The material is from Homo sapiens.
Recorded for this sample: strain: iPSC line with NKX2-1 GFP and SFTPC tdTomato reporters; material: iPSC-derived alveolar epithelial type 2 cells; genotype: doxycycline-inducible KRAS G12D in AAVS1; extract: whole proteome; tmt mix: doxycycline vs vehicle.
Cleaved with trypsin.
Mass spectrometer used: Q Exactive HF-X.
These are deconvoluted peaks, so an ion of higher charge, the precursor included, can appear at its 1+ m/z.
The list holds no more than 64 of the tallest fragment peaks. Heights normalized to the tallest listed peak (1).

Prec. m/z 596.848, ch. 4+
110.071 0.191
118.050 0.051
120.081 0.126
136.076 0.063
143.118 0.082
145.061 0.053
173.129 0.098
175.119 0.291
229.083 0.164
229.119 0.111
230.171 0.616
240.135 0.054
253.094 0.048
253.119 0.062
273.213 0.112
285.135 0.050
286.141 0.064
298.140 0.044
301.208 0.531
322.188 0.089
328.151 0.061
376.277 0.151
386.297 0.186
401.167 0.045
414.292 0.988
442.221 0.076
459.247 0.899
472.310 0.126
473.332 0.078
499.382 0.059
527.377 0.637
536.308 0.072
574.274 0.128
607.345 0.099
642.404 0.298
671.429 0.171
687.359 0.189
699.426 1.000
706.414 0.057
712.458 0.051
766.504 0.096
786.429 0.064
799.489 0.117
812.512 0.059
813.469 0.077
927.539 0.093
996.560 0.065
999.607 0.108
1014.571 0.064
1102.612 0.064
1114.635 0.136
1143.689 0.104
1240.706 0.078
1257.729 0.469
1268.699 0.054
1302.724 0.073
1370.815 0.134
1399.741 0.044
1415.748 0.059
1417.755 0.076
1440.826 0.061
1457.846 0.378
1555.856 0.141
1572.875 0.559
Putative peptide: (tmt)-AILN(deam)GIDSINK(tmt)VLDHFR
Conf.: 0.99
Calculated mass: 2383.3629 Da; Bonds covered: 16 of 16; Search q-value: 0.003; Protein match: Structural maintenance of chromosomes protein 3 (SMC3, Q9UQE7); Protein positions: 504-520
Peak labels: H immonium (110.071), F immonium (120.081), y1 (175.119), internal-LN(deam) (229.119), intact tag (230.171), internal-DH (253.094), a1 (273.213), internal-HF (285.135), internal-LN(deam)G (286.141), b1 (301.208), y2 (322.188), a2 (386.297), internal-N(deam)GID (401.167), b2 (414.292), y3-NH3 (442.221), y3 (459.247), internal-NK(tmt) (472.310), a3 (499.382), b3 (527.377), y4 (574.274), b4 (642.404), a5 (671.429), y5 (687.359), b5 (699.426), y6 (786.429), b6 (812.512), b7 (927.539), b8-H2O (996.560), b8 (1014.571), y7 (1143.689), y8-NH3 (1240.706), y8 (1257.729), y9 (1370.815), y10-NH3 (1440.826), y10 (1457.846), y11-NH3 (1555.856), y11 (1572.875)